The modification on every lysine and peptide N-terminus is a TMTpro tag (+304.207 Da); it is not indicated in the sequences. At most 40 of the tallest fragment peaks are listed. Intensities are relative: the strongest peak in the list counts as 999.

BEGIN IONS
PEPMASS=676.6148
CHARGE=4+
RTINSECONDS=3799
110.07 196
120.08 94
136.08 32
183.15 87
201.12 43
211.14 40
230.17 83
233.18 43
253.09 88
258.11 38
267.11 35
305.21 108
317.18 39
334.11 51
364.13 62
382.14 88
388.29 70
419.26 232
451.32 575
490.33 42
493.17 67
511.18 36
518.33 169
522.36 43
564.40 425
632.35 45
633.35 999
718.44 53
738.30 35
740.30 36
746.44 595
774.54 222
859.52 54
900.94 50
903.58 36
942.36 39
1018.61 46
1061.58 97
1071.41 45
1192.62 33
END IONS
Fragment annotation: 451.32 y(1); 564.40 y(2); 774.54 y(4); 903.58 y(5); 1018.61 y(6); 419.26 b(1); 518.33 b(2); 633.35 b(3); 746.44 b(4); 859.52 b(5); 1061.58 b(7); 1192.62 b(8); 900.94 b(13)²⁺; 490.33 a(2); 718.44 a(4); 183.15 int(PI-CO); 201.12 int(LS); 211.14 int(PI); 253.09 int(HD); 258.11 int(QE); 267.11 int(EH); 334.11 int(SDM); 364.13 int(EHD-H2O); 382.14 int(EHD); 511.18 int(EHDE); 110.07 imm. H; 305.21 tag ion
Interpretation: NVDLLSDMVQEHDEPILK (confidence 99%)
Modifications: only the fixed ones; Precursor mass error: -5.4 ppm; Bonds covered: 12 of 17; Protein's organism: Homo sapiens; Precursor neutral mass: 2702.430 Da; Order not shown by the fragments: S6-D7, V9-H12, P15-I16

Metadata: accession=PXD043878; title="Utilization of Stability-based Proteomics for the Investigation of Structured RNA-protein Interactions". The sample material stems from Homo sapiens. Conditions of this sample: strain: LNCaP; material: nuclear lysate. Proteolysis: trypsin. Fragment spectra were generated by HCD and measured on Orbitrap Exploris 480.